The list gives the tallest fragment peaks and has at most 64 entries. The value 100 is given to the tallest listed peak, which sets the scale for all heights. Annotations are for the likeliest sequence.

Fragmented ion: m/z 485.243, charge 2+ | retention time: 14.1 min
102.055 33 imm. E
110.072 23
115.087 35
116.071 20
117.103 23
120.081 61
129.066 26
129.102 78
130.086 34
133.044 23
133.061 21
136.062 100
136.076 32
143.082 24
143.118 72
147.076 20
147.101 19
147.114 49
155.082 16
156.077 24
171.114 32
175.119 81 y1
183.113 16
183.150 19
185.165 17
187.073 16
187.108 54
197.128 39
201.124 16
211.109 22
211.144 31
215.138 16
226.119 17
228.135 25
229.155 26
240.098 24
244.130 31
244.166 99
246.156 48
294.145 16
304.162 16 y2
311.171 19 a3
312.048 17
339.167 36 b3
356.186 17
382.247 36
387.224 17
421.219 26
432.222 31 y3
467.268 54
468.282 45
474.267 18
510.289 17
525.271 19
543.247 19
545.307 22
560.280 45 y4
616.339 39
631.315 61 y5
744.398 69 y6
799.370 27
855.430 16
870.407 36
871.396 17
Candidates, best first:
1. [Gln->pyro-Glu]-QNLAQQER, 99%
Explained intensity: 19%
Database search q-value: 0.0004
Protein match: Transketolase 1 (tktA, P27302)
Residues: 521-528
Taxon: Escherichia coli

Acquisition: This one is from Escherichia coli. Experimental condition: strain: ATCC 700721; material: cells; treatment: iron replete (10 µM FeSO4); medium: M9 minimal medium; extract: phosphopeptide enrichment (TiO2). The proteins had been digested by trypsin. Instrument: Orbitrap Exploris 240, HCD.